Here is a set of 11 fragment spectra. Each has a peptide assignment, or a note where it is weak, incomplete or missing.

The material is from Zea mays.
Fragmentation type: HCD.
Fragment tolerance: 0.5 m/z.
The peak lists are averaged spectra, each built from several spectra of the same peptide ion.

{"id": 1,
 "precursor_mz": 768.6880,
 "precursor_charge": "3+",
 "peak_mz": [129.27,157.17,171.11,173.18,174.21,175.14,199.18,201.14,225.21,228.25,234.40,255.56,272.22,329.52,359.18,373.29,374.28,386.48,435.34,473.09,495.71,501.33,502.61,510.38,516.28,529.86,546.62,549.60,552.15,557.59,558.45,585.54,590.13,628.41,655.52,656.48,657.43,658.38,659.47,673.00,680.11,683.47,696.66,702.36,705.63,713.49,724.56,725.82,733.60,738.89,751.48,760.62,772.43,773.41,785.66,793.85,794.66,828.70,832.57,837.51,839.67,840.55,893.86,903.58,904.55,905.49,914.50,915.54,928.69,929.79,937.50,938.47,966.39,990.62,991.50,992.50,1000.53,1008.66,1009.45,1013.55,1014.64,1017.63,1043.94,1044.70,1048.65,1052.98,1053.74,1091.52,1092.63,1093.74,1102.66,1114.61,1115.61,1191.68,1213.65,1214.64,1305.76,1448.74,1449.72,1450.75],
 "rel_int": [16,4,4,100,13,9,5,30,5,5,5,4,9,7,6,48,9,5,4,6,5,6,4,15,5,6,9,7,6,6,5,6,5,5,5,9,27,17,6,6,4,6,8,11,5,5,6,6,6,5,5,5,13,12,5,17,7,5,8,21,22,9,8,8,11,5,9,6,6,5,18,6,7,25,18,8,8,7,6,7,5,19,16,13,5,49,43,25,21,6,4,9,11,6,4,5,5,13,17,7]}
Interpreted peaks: 175.14 (y1); 373.29 (y3); 510.38 (y4); 657.43 (y5); 772.43 (y6); 903.58 (y7); 990.62 (y8); 1091.52 (y9); 1448.74 (y13); 793.85 (y14++); 201.14 (b2); 272.22 (b3); 1000.53 (b10); 1114.61 (b11); 1213.65 (b12); 966.39 (b18++); 157.17 (y1-H2O); 173.18 (a2); 702.36 (y19+++ or b7-NH3); 374.28 (y3 isotope); 991.50 (y8 isotope); 1092.63 (y9 isotope)
Best candidate: TVAC(+57.02)SLSHGSNVTSMDFHPTR 0.99
Monoisotopic mass: 2303.0423 Da
Residues the ladder does not order: T1-V2, C4-S7, G9-S10, P19-T20

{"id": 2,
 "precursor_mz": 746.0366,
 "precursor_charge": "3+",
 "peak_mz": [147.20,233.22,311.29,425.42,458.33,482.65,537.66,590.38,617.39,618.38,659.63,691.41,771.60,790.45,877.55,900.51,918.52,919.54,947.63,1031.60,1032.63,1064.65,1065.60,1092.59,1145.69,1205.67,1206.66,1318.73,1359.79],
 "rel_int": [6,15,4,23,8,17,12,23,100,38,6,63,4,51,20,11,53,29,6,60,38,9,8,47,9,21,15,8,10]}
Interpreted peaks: 590.38 (y5); 691.41 (y6); 790.45 (y7); 918.52 (y8); 1031.60 (y9); 1359.79 (y12); 617.39 (b6); 877.55 (b8); 482.65 (b9++); 1092.59 (b10); 1205.67 (b11); 1318.73 (b12); 900.51 (y8-H2O); 947.63 (b9-NH3); 618.38 (b6 isotope); 919.54 (y8 isotope); 1032.63 (y9 isotope); 1206.66 (b11 isotope)
Best candidate: RTSSANPYSQILQVTEDGNR 0.90
Monoisotopic mass: 2235.0880 Da
Residues the ladder does not order: R1-N6, P7-Y8, E16-R20

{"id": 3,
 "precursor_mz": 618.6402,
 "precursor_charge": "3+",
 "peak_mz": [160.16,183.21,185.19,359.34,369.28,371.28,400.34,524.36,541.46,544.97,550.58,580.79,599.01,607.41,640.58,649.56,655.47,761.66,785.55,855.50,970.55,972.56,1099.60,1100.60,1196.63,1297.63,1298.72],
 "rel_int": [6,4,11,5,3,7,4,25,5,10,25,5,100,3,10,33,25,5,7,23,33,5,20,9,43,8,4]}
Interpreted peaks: 524.36 (y4); 655.47 (y5); 855.50 (y7); 970.55 (y8); 1099.60 (y9); 550.58 (y9++); 1196.63 (y10); 599.01 (y10++); 1297.63 (y11); 649.56 (y11++); 369.28 (y3-H2O); 185.19 (y3-H2O++); 541.46 (y9-H2O++); 640.58 (y11-H2O++); 761.66 (y13-H2O++); 400.34 (a4); 1100.60 (y9 isotope); 1298.72 (y11 isotope)
Best candidate: SVQLETPEDAEMHVLR 0.90
Monoisotopic mass: 1852.8989 Da
Residues the ladder does not order: S1-E5, A10-E11, H13-R16

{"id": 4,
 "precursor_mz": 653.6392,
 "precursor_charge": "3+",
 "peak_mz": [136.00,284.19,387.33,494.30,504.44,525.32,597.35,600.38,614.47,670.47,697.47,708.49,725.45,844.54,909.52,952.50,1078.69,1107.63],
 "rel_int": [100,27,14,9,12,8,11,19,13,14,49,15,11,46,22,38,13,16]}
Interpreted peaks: 284.19 (y2); 697.47 (y6); 844.54 (y7); 504.44 (y8++); 952.50 (b8); 708.49 (a6); 136.00 (imm. Y)
Best candidate: RSEAEYESYFGGLWHK 0.90
Monoisotopic mass: 1957.8959 Da
Residues the ladder does not order: R1-S8, G11-W14, H15-K16

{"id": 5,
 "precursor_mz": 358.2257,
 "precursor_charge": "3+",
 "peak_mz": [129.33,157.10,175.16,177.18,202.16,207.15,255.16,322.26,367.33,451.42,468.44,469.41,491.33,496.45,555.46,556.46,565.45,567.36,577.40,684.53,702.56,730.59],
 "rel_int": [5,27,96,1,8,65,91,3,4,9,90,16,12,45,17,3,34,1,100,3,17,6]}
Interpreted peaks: 175.16 (y1); 577.40 (y5); 496.45 (b4); 730.59 (b6); 157.10 (y1-H2O); 565.45 (b5-H2O); 129.33 (a1); 555.46 (a5); 702.56 (a6)
Best candidate: RLLISFAPR 0.85; or another sequence or form 0.15
Monoisotopic mass: 1071.6553 Da
Residues the ladder does not order: R1-I4, S5-F6, A7-P8

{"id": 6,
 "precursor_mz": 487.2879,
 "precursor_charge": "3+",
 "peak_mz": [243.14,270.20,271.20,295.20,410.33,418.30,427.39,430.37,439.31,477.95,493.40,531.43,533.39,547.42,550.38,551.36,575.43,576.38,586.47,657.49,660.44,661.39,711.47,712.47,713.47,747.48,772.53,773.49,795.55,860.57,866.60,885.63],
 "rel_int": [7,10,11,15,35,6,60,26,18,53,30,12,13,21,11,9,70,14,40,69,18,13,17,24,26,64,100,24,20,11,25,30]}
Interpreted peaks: 430.37 (y4); 586.47 (y6); 657.49 (y7); 772.53 (y8); 885.63 (y9); 270.20 (b2); 575.43 (b5); 271.20 (y2-NH3); 410.33 (a4); 547.42 (y11++ or a5); 576.38 (b5 isotope); 773.49 (y8 isotope)
Best candidate: RLPAHIDAGVAALR 0.99
Monoisotopic mass: 1458.8419 Da
Residues the ladder does not order: R1-L2, P3-H5, G9-V10, A11-R14

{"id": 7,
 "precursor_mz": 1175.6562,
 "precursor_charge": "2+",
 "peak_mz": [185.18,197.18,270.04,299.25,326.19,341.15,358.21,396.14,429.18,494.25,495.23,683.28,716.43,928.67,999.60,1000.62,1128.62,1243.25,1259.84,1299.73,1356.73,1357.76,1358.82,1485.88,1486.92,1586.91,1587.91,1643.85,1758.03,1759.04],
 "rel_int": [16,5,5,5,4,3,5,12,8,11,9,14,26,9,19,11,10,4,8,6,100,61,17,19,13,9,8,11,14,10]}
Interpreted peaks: 716.43 (y6); 928.67 (y8); 999.60 (y9); 1128.62 (y10); 1259.84 (y11); 1356.73 (y12); 1485.88 (y13); 1586.91 (y14); 1643.85 (y15); 1758.03 (y16); 270.04 (y2-H2O); 185.18 (a2); 494.25 (a5); 1000.62 (y9 isotope); 1357.76 (y12 isotope); 1486.92 (y13 isotope); 1587.91 (y14 isotope); 1759.04 (y16 isotope)
Best candidate: VLVPIANGTEPMEAVITIDVLR 0.90
Monoisotopic mass: 2349.2978 Da
Residues the ladder does not order: V1-A6, V15-I16, T17-R22

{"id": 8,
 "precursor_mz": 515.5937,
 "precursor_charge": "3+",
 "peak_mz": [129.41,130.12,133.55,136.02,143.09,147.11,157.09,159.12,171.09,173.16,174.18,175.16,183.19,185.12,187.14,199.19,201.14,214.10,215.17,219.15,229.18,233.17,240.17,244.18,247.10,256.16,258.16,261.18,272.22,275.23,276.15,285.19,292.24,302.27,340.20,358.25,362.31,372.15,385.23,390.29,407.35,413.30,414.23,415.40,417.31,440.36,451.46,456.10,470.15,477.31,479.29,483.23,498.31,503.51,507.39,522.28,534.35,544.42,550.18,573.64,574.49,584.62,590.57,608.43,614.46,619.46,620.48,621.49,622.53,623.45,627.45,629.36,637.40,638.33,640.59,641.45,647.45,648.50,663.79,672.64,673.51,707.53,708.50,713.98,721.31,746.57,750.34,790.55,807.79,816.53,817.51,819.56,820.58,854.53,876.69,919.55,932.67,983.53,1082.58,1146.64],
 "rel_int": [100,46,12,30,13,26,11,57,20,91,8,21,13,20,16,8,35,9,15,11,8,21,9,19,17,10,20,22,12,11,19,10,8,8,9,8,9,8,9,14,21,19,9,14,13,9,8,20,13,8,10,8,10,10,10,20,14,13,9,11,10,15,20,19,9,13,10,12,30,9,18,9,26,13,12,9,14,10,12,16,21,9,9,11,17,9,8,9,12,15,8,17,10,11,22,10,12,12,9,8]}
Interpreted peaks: 147.11 (y1); 275.23 (y2); 479.29 (y4); 608.43 (y5); 707.53 (y6); 854.53 (y7); 983.53 (y8); 1146.64 (y9); 622.53 (y10++); 201.14 (b2); 302.27 (b3); 130.12 (y1-NH3); 173.16 (a2); 136.02 (imm. Y)
Best candidate: SLTPYEFVEGM(+15.99)KK 0.99
Monoisotopic mass: 1543.7592 Da
Residues the ladder does not order: S1-L2, G10-M11

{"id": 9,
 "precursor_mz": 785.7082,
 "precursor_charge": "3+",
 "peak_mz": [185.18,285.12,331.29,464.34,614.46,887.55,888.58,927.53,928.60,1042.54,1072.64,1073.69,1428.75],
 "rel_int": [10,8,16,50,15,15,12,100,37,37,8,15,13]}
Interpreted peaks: 614.46 (y6); 927.53 (y9); 464.34 (y9++); 1042.54 (y10); 1428.75 (b13); 928.60 (y9 isotope)
Best candidate: VDISAQN(+0.98)HNYAVDPESLPEGAK 0.20; or VDISAQNHN(+0.98)YAVDPESLPEGAK 0.20; or VDISAQ(+0.98)NHNYAVDPESLPEGAK 0.15; or another sequence or form 0.45

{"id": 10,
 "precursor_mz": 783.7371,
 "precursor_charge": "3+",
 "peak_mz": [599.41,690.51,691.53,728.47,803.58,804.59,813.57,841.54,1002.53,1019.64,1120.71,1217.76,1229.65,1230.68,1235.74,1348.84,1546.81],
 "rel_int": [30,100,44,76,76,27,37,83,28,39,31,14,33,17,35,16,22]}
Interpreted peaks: 690.51 (y6); 803.58 (y7); 1019.64 (y9); 1120.71 (y10); 1235.74 (y11); 1348.84 (y12); 599.41 (b5); 728.47 (b6); 841.54 (b7); 1229.65 (b10); 1546.81 (b13); 1002.53 (y9-NH3); 1217.76 (y11-H2O); 813.57 (a7); 691.53 (y6 isotope); 804.59 (y7 isotope); 1230.68 (b10 isotope)
Best candidate: RIEAEELC(+57.02)LDTSEIIITSTR 0.90
Monoisotopic mass: 2348.1893 Da
Residues the ladder does not order: R1-E5, S12-E13, I15-R20

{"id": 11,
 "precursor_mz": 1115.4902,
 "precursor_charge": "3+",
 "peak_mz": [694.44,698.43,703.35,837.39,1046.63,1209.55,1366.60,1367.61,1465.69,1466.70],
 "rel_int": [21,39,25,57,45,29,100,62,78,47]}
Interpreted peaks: 1046.63 (y9); 837.39 (b8); 1366.60 (b13); 1465.69 (b14); 1209.55 (a12); 1367.61 (b13 isotope); 1466.70 (b14 isotope)
Best candidate: SEHADEPATDALEVLNQDYAEETN(+0.98)DPVNEK 0.20; or SEHADEPATDALEVLNQDYAEETNDPVN(+0.98)EK 0.20; or SEHADEPATDALEVLN(+0.98)QDYAEETNDPVNEK 0.10; or SEHADEPATDALEVLNQ(+0.98)DYAEETNDPVNEK 0.05; or another sequence or form 0.45